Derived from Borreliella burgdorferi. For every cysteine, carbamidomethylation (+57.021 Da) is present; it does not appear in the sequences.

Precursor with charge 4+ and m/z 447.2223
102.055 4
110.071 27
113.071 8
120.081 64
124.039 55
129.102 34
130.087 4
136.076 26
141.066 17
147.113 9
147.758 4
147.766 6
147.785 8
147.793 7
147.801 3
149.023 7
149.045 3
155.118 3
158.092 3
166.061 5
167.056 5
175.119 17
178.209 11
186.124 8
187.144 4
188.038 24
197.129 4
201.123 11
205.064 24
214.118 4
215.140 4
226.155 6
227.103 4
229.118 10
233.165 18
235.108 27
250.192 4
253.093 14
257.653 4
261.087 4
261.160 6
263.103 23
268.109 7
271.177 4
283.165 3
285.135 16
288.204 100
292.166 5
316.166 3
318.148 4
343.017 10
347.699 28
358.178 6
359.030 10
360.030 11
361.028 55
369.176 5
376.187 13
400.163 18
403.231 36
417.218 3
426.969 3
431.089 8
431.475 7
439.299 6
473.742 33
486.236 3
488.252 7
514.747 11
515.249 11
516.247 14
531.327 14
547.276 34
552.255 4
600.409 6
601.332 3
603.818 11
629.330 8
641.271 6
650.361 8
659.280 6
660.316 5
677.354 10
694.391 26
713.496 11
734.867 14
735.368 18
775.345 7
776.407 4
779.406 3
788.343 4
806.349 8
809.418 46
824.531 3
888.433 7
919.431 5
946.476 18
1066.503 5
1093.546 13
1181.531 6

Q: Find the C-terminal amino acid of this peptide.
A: R, arginine.

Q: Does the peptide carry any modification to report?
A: Yes. Reportable: oxidation on M2.

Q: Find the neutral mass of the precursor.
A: Subtract 1.00728 from the m/z and multiply the result by 4: 1784.860 Da.

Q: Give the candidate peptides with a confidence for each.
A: GM[+15.9949]IDFIFHDYKDLR (prob. 0.99)

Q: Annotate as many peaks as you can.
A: 110.071 is imm(H), 120.081 is imm(F), 136.076 is imm(Y), 141.066 is b2-CH4SO, 158.092 is y1-NH3, 175.119 is y1, 201.123 is int(ID-CO), 205.064 is b2, 229.118 is int(ID), 233.165 is int(FI-CO), 235.108 is int(DF-CO), 253.093 is int(HD), 257.653 is y4-NH3++, 261.160 is int(FI), 263.103 is int(DF), 271.177 is y2-NH3, 285.135 is int(FH), 288.204 is y2, 292.166 is int(YK), 316.166 is y7+++, 318.148 is b3, 347.699 is y5++, 369.176 is b4-CH4SO, 376.187 is int(IDF), 400.163 is int(FHD), 403.231 is y3, 473.742 is y7++, 516.247 is b5-CH4SO, 531.327 is y4, 547.276 is y8++, 603.818 is y9++, 629.330 is b6-CH4SO, 677.354 is y10++, 694.391 is y5, 734.867 is y11++, 735.368 is y11++ M+1, 776.407 is b7-CH4SO, 809.418 is y6, 946.476 is y7, 1093.546 is y8